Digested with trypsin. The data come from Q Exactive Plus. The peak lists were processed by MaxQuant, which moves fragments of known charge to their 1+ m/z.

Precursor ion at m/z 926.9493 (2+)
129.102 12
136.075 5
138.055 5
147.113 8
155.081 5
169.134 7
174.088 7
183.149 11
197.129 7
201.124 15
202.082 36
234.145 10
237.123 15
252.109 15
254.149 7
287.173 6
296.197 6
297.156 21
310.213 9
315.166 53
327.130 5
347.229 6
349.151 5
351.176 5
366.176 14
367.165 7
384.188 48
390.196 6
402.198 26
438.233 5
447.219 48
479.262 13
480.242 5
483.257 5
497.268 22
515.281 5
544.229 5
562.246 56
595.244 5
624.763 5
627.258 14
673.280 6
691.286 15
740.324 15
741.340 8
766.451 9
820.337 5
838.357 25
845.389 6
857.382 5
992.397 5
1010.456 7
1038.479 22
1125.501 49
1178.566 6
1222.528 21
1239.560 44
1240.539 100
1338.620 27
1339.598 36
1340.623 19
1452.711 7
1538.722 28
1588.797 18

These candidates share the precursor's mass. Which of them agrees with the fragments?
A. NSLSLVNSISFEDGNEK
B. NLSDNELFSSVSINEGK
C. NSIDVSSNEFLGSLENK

Answer: A
A count of matched b and y ions gives 15 for A, 6 for B and 5 for C.

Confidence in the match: 95%
Matched peaks: 129.102 y1-H2O; 147.113 y1; 174.088 a2; 201.124 SL internal; 202.082 b2; 287.173 a3; 297.156 b3-H2O; 315.166 b3; 384.188 b4-H2O; 390.196 y3; 402.198 b4; 447.219 y4; 497.268 b5-H2O; 515.281 b5; 544.229 y5-H2O; 562.246 y5; 673.280 y6-H2O; 691.286 y6; 820.337 y7-H2O; 838.357 y7; 1038.479 y9; 1125.501 y10; 1222.528 y11-NH3; 1239.560 y11; 1338.620 y12; 1538.722 y14